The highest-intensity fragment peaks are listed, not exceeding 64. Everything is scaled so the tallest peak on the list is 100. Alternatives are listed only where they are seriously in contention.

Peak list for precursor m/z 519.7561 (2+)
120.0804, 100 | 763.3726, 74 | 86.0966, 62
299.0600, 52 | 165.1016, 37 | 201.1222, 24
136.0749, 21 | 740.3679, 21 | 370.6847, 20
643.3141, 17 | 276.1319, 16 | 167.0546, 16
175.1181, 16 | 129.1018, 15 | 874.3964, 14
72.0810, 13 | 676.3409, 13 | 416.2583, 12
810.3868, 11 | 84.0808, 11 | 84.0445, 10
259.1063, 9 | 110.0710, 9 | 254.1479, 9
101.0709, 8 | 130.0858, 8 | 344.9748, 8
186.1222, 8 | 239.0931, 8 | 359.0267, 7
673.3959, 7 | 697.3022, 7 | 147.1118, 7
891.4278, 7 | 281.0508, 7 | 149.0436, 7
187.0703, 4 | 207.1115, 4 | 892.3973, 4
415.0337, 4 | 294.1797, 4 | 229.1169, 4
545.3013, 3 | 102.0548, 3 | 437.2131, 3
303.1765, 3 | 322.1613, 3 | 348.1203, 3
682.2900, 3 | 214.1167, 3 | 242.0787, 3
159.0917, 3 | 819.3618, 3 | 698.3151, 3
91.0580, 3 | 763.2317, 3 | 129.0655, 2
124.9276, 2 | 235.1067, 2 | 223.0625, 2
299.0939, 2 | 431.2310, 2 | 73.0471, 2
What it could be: {"FQSMELQR": "secure, 99%"}
Molecular formula: C44H71N13O14S | Precursor error: +1.2 ppm | Cleavages seen: 7 of 7 | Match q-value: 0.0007 | Taxon: Saccharomyces cerevisiae | Observed mass: 1037.498 Da | Residues whose order the peaks leave open: none
Peak identities:
- immonium E-H2O, 84.04
- immonium L/I, 86.10
- immonium Q, 101.07
- immonium E, 102.05
- immonium F, 120.08
- y1, 175.12
- b2-NH3, 259.11
- b2, 276.13
- y2, 303.18
- SME internal, 348.12
- y3, 416.26
- y7-H2O++, 437.21
- y4, 545.30
- y5, 676.34
- y6, 763.37
- y7-NH3, 874.40
- y7, 891.43

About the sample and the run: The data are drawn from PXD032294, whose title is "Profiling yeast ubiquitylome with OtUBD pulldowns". Sample species: Saccharomyces cerevisiae. The digesting enzyme was trypsin. Analysis was carried out on Q Exactive.